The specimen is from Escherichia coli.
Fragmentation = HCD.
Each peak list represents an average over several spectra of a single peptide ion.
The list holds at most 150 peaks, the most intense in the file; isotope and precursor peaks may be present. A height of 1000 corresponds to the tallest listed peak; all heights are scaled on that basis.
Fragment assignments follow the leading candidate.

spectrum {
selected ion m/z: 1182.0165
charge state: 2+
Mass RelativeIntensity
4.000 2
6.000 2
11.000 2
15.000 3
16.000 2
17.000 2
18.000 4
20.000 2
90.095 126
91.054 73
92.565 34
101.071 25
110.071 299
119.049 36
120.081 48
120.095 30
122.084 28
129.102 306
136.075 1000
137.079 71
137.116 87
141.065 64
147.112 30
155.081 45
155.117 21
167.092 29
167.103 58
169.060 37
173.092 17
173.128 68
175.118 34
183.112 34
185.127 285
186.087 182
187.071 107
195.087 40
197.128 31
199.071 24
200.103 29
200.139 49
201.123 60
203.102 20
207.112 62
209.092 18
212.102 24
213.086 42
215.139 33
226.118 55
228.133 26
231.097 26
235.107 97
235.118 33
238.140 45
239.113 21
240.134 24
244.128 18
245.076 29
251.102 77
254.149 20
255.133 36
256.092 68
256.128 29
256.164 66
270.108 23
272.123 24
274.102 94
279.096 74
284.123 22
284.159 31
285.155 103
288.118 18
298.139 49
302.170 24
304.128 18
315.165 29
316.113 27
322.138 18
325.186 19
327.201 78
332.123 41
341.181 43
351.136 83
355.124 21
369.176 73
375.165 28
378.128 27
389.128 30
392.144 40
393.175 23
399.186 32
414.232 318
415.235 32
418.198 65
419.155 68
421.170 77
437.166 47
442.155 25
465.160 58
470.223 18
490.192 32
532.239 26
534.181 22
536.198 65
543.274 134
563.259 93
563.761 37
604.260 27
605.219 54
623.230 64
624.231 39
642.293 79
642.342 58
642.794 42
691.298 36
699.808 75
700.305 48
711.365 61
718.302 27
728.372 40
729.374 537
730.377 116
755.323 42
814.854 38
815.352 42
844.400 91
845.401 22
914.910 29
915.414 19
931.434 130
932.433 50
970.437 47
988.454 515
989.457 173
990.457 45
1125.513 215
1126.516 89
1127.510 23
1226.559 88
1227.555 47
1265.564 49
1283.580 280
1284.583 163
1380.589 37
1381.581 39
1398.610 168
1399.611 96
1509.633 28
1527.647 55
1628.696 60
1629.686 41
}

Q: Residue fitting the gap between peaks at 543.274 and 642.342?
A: The observed gap, 99.068, agrees with the residue mass of valine (V), 99.068.

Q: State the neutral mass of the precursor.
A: With 1.00728 as the proton mass, (m/z − 1.00728) × 2 = 2362.018 Da.

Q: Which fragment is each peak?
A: 185.127: y(1) +R[Label:13C(6)15N(4)], 256.164: y(2) +A, 327.201: y(3) +A, 414.232: y(4) +S, 543.274: y(5) +E, 642.342: y(6) +V, 729.374: y(7) +S, 844.400: y(8) +D, 931.434: y(9) +S, 988.454: y(10) +G, 1125.513: y(11) +H, 563.259: y(11)++, 1226.559: y(12) +T, 1283.580: y(13) +G, 642.293: y(13)++, 187.071: b(2) +AD, 421.170: b(4) +YA, 536.198: b(5) +D, 623.230: b(6) +S, 711.365: y(7)-H2O, 970.437: y(10)-H2O, 1265.564: y(13)-H2O, 1380.589: y(14)-NH3, 1509.633: y(15)-NH3, 755.323: y(15)-NH3++, 169.060: b(2)-H2O, 332.123: b(3)-H2O, 605.219: b(6)-H2O, 718.302: b(7)-H2O, 322.138: a(3), 393.175: a(4), 167.092: int(HG-CO), 173.128: int(SL-CO), 183.112: int(SL-H2O), 195.087: int(HG), 197.128: int(LT-H2O), 201.123: int(SL), 203.102: int(TE-CO), 207.112: int(YA-CO), 213.086: int(TE-H2O), 215.139: int(LT), 231.097: int(TE), 235.107: int(YA), 239.113: int(TH), 251.102: int(DY-CO), 256.092: int(ADS-H2O), 270.108: int(ESA-H2O), 274.102: int(ADS), 279.096: int(DY), 284.159: int(SLT-H2O), 288.118: int(ESA), 302.170: int(SLT), 437.166: int(YADS), 465.160: int(DYAD), 110.071: imm(H), 136.075: imm(Y), 137.079: imm(Y) isotope, 415.235: y(4) isotope, 563.761: y(11)++ isotope, 624.231: b(6) isotope, 642.794: y(13)++ isotope, 730.377: y(7) isotope, 845.401: y(8) isotope, 932.433: y(9) isotope, 989.457: y(10) isotope, 990.457: y(10) 2nd isotope, 1126.516: y(11) isotope, 1127.510: y(11) 2nd isotope, 1227.555: y(12) isotope, 1284.583: y(13) isotope, 1381.581: y(14)-NH3 isotope

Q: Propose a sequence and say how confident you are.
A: ADYADSLTENGTHGSDSVESAAR[Label:13C(6)15N(4)], 0.99